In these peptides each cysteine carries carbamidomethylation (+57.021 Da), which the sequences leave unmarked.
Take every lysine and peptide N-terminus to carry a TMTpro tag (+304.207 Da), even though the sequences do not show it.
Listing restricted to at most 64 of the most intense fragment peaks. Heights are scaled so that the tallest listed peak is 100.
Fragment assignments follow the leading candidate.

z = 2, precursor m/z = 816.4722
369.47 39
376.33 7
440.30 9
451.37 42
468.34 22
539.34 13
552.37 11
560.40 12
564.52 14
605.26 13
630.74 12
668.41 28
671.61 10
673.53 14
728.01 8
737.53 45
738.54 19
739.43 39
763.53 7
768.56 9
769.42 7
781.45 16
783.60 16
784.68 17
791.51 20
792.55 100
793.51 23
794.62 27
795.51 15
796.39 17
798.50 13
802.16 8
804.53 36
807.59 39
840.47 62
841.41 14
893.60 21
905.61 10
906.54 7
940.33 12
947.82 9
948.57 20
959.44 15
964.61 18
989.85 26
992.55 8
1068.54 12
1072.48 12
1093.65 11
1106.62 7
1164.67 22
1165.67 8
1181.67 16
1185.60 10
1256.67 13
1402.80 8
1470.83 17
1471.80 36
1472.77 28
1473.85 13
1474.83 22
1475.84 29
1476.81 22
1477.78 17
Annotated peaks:
451.37: y1 +K
564.52: y2 +L
792.55: y4 +PM
893.60: y5 +T
964.61: y6 +A
1093.65: y7 +E
1164.67: y8 +A
468.34: b1 +Y
539.34: b2 +A
668.41: b3 +E
739.43: b4 +A
840.47: b5 +T
1068.54: b7 +PM
1181.67: b8 +L
440.30: a1
807.59: precursor-H2O^2
793.51: y4 isotope
841.41: b5 isotope
1165.67: y8 isotope
Suggested sequence: YAEATPMLK - very high, 99%
Theoretical neutral mass: 1630.9250 Da | Bonds covered: 7 of 8 | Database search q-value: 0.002 | Termini: one end was not made by the enzyme | Residues the ladder does not order: P6-M7

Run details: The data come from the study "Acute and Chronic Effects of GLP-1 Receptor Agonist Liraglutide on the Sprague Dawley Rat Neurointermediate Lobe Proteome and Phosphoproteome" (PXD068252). The sample originates from Rattus norvegicus. Experimental condition: material: neurointermediate lobe of pituitary; strain: Sprague Dawley; fraction: 10. The sample was digested using trypsin. How were the spectra acquired? On Orbitrap Fusion Lumos, using CID. Low-resolution MS/MS; allow 0.5 m/z on fragment masses.